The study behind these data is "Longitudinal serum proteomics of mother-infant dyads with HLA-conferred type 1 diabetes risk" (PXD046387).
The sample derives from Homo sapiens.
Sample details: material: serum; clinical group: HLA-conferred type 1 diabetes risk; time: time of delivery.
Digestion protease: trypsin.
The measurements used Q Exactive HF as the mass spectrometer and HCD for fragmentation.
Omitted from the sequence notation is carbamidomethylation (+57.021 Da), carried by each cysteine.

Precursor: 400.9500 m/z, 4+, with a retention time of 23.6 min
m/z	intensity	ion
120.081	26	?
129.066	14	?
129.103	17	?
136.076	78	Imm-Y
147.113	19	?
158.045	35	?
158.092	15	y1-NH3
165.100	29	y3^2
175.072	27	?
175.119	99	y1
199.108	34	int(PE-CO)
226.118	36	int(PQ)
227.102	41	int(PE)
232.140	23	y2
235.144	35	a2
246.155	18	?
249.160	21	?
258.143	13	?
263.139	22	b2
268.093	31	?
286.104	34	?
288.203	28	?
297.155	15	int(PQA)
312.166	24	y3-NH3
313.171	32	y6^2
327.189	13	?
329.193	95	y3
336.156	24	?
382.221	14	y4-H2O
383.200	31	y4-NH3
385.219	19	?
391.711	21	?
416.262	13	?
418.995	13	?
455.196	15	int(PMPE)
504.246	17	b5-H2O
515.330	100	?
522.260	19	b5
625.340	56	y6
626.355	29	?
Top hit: YVTSAPMPEPQAPGR
Match probability: 90%
Modified residues: none
Bonds covered: 6 of 14
Neutral mass: 1599.771 Da
Order not fixed by the main ion series: Y1-V2, T3-A5, P6-E9, P10-A12